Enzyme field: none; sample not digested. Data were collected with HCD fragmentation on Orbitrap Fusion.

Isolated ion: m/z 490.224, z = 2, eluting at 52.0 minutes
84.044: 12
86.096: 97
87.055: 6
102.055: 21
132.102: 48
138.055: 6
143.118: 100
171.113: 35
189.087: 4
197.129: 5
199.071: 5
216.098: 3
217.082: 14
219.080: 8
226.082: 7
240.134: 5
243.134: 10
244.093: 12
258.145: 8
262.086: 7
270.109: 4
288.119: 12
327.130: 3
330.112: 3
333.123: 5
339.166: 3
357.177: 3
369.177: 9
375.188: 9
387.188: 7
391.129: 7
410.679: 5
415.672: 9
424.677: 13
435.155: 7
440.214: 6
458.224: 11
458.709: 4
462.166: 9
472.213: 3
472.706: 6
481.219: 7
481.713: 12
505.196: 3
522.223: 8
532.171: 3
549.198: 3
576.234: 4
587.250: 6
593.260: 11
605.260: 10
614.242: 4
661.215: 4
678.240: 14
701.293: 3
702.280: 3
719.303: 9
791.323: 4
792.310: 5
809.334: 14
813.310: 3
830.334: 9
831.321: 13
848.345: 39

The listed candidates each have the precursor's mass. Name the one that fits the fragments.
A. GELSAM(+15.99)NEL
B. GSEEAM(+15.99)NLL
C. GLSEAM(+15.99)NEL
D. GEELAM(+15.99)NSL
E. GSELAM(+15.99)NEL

C, namely GLSEAM(+15.99)NEL. Ion types: b and y; matched: 9 for A, 2 for B, 12 for C, 2 for D and 9 for E.

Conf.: 0.99
Annotated peaks: 132.102 y1 | 375.188 y3 | 522.223 y4 | 593.260 y5 | 809.334 y7 | 171.113 b2 | 258.145 b3 | 387.188 b4 | 458.224 b5 | 605.260 b6 | 719.303 b7 | 848.345 b8 | 243.134 y2-H2O | 357.177 y3-H2O | 505.196 y4-NH3 | 576.234 y5-NH3 | 791.323 y7-H2O | 792.310 y7-NH3 | 240.134 b3-H2O | 369.177 b4-H2O | 440.214 b5-H2O | 587.250 b6-H2O | 701.293 b7-H2O | 702.280 b7-NH3 | 830.334 b8-H2O | 831.321 b8-NH3 | 143.118 a2 | 481.219 prec-H2O^2 | 481.713 prec-NH3^2 | 189.087 SE-CO internal | 199.071 SE-H2O internal | 216.098 NE-CO internal | 217.082 SE internal | 219.080 AM(+15.99) internal | 226.082 NE-H2O internal | 244.093 NE internal | 262.086 M(+15.99)N internal | 270.109 SEA-H2O internal | 288.119 SEA internal | 333.123 AM(+15.99)N internal | 391.129 M(+15.99)NE internal | 435.155 SEAM(+15.99) internal | 462.166 EAM(+15.99)N internal | 84.044 imm E-H2O | 86.096 imm L/I | 87.055 imm N | 102.055 imm E